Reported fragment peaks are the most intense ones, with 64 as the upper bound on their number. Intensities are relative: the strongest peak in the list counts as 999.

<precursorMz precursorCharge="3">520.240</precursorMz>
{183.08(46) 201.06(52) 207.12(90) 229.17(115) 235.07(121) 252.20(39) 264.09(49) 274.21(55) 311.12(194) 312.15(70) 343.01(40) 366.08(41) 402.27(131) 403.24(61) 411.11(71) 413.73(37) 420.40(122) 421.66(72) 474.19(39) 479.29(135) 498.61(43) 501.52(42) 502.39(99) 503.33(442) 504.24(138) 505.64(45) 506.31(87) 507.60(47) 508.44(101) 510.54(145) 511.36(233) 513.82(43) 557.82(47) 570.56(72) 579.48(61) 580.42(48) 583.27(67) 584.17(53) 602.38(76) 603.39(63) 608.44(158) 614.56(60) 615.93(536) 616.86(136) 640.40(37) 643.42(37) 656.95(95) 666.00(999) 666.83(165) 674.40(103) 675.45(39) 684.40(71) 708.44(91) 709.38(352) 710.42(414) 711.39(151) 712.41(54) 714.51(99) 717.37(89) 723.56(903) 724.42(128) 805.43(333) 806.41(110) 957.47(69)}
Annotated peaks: 274.21 -> y2, 402.27 -> y3, 503.33 -> y4, 252.20 -> y4²⁺, 602.38 -> y5, 717.37 -> y6, 557.82 -> y9²⁺, 608.44 -> y10²⁺, 666.00 -> y11²⁺, 723.56 -> y12²⁺, 229.17 -> b2, 421.66 -> b7²⁺, 957.47 -> b8, 479.29 -> b8²⁺, 579.48 -> b10²⁺, 643.42 -> b11²⁺, 656.95 -> y11-H2O²⁺, 714.51 -> y12-H2O²⁺, 201.06 -> a2, 504.24 -> y4 13C
Plausible peptides:
#1 LDDTHMEDVTQVR, probability 0.99
Modified residues: none; Formula: C63H103N19O25S; Monoisotopic mass: 1557.7093 Da; Explained intensity: 43%; Cleavages seen: 9 of 12; Source protein: Uncharacterized protein (CHLRE_03g178050v5, A0A2K3DXJ1); Order not fixed by the main ion series: H5-E7, V12-R13

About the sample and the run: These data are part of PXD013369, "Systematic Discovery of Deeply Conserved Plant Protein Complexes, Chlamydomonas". Organism(s): Chlamydomonas reinhardtii. Sample details: run type: fraction series; strain: UTEX 2337 (cell wall-less); material: whole cells; extract: nuclear extract (CelLytic PN kit); method: size exclusion fractionation (BioSep-SEC-s4000), Orbitrap Fusion; fraction: 34. The proteins underwent trypsin digestion. MS2 resolution: low (0.5 m/z tolerance).